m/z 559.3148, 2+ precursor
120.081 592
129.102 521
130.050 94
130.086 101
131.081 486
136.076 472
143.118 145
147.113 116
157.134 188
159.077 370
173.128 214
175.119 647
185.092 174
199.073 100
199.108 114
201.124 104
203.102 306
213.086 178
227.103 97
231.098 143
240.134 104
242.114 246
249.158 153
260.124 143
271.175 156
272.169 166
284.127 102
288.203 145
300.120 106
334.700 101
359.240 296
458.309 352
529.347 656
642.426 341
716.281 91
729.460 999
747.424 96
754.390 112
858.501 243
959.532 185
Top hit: SATESLAVALR
Posterior probability: 0.99
Also possible: none in contention
Mods: none
Monoisotopic mass: 1116.6139 Da
Error: +1.0 ppm
Matched intensity: 61%
Bonds covered: 9 of 10
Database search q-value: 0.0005
Neutral mass: 1116.615 Da
Residues whose order the peaks leave open: S1-A2
Peak labels:
120.081 592 unassigned
129.102 521 unassigned
130.050 94 unassigned
130.086 101 unassigned
131.081 486 a2
136.076 472 unassigned
143.118 145 unassigned
147.113 116 unassigned
157.134 188 unassigned
159.077 370 b2
173.128 214 internal-SL-28
175.119 647 y1
185.092 174 unassigned
199.073 100 unassigned
199.108 114 unassigned
201.124 104 internal-SL
203.102 306 internal-TE-28
213.086 178 internal-TE-18
227.103 97 unassigned
231.098 143 internal-TE
240.134 104 unassigned
242.114 246 b3-18
249.158 153 unassigned
260.124 143 b3
271.175 156 y2-17
272.169 166 unassigned
284.127 102 unassigned
288.203 145 y2
300.120 106 unassigned
334.700 101 unassigned
359.240 296 y3
458.309 352 y4
529.347 656 y5
642.426 341 y6
716.281 91 unassigned
729.460 999 y7
747.424 96 unassigned
754.390 112 unassigned
858.501 243 y8
959.532 185 unassigned

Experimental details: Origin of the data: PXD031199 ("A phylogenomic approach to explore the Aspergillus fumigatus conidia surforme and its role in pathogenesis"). The digesting enzyme was trypsin. Instrument = Q Exactive HF.